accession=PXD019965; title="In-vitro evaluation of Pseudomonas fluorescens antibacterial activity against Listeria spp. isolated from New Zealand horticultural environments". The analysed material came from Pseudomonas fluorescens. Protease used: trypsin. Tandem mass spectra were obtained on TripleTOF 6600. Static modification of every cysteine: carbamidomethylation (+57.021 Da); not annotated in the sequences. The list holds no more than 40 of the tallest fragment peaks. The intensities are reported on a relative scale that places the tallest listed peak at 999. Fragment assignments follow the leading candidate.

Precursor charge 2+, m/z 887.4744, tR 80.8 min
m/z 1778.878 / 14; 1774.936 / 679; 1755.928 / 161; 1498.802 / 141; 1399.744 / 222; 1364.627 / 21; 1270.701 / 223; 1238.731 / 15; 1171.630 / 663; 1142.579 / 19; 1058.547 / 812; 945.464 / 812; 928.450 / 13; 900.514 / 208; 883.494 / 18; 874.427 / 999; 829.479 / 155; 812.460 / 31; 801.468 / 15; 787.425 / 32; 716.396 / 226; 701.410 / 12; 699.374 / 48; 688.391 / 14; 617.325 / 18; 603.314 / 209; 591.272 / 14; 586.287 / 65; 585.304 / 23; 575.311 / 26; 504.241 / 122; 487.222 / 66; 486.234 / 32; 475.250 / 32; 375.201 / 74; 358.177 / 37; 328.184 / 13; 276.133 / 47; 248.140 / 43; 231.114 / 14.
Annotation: y5 = 591.27, y8 +PSV = 874.43, y9 +A = 945.46, y10 +I = 1058.55, y11 +I = 1171.63, y14 +VEV = 1498.80, b2 +QF = 276.13, b3 +V = 375.20, b4 +E = 504.24, b5 +V = 603.31, b6 +I = 716.40, b7 +I = 829.48, b8 +A = 900.51, b12 = 1270.70, b13 +E = 1399.74, b3-NH3 = 358.18, b4-H2O = 486.23, b4-NH3 = 487.22, b5-H2O = 585.30, b5-NH3 = 586.29, b6-NH3 = 699.37, b7-NH3 = 812.46, b8-NH3 = 883.49, a2 = 248.14, internal-VEV = 328.18
Best hit: QFVEVIIAPSVSEEAR - 0.99
Mods: none; Theoretical neutral mass: 1772.9309 Da; Cleavages seen: 10 of 15; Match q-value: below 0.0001; Species: Pseudomonas fluorescens